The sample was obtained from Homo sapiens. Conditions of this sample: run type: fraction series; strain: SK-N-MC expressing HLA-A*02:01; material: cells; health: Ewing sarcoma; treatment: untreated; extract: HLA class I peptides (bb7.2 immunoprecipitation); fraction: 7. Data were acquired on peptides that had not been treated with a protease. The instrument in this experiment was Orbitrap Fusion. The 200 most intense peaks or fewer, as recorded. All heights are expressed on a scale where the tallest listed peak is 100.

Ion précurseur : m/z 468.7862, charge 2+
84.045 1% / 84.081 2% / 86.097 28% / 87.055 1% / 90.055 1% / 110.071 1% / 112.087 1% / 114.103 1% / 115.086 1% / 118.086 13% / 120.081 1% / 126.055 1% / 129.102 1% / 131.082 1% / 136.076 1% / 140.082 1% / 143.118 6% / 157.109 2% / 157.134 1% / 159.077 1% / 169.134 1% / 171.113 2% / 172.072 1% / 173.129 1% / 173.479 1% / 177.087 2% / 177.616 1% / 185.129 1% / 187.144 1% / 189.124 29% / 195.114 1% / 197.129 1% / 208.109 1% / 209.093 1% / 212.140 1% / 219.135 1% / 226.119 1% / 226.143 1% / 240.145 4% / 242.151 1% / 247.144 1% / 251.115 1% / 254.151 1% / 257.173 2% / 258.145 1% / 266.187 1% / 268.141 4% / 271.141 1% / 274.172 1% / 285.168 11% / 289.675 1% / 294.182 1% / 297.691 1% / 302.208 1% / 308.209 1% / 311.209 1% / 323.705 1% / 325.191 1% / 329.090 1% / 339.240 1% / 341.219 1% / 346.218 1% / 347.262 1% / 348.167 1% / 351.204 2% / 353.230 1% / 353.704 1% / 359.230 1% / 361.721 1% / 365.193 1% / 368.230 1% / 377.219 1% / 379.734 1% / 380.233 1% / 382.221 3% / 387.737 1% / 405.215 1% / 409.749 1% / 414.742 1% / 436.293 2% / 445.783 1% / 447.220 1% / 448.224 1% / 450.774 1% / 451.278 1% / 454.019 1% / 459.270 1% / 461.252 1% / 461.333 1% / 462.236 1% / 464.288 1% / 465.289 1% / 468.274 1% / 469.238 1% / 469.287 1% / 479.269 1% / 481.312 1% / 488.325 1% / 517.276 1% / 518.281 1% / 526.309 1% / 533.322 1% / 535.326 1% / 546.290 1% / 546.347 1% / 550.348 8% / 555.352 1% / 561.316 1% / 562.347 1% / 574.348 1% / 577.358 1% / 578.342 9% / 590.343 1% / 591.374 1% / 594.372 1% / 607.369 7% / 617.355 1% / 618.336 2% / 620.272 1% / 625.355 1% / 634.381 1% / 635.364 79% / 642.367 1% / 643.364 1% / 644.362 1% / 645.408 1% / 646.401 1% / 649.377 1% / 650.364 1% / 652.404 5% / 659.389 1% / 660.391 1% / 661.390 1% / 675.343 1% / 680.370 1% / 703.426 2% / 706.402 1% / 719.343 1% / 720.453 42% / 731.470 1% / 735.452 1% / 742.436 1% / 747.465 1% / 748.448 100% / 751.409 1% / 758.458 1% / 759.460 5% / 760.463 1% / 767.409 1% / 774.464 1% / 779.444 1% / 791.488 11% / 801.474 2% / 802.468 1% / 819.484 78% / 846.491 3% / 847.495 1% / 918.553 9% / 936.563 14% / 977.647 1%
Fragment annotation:
118.086  y(1)
189.124  y(2)
302.208  y(3)
359.230  y(4)
555.352  y(6)
652.404  y(7)
285.168  b(2)
382.221  b(3)
479.269  b(4)
578.342  b(5)
289.675  b(5)++
635.364  b(6)
748.448  b(7)
819.484  b(8)
171.113  y(2)-H2O
341.219  y(4)-H2O
268.141  b(2)-NH3
365.193  b(3)-NH3
561.316  b(5)-NH3
617.355  b(6)-H2O
618.336  b(6)-NH3
801.474  b(8)-H2O
257.173  a(2)
451.278  a(4)
550.348  a(5)
607.369  a(6)
720.453  a(7)
791.488  a(8)
936.563  parent
157.134  internal IA-CO
169.134  internal PV-CO
185.129  internal IA
195.114  internal PP
197.129  internal PV
226.119  internal QP
242.151  internal GIA
254.151  internal PVG
294.182  internal PPV
351.204  internal PPVG
464.288  internal PPVGI
535.326  internal PPVGIA
84.045  Imm-Q-NH3
86.097  Imm-L/I
112.087  Imm-R-NH3
465.289  internal PPVGI M+1
Best candidate: RQPPVGIAV (99%)
Modified residues: none; Elemental formula: C42H73N13O11; Theoretical neutral mass: 935.5553 Da; Bonds covered: 7 of 8; Protein: BAH and coiled-coil domain-containing protein 1 (BAHCC1, Q9P281); Organism: Homo sapiens; Residues the ladder does not order: R1-Q2
Looks chimeric with: KIFVGNVSA, charge 2, m/z 467.77; its peaks: y(1) 90.055, y(2) 177.087, y(5) 447.220, b(4) 488.325, y(6) 546.290, b(6) 659.389, b(7) 758.458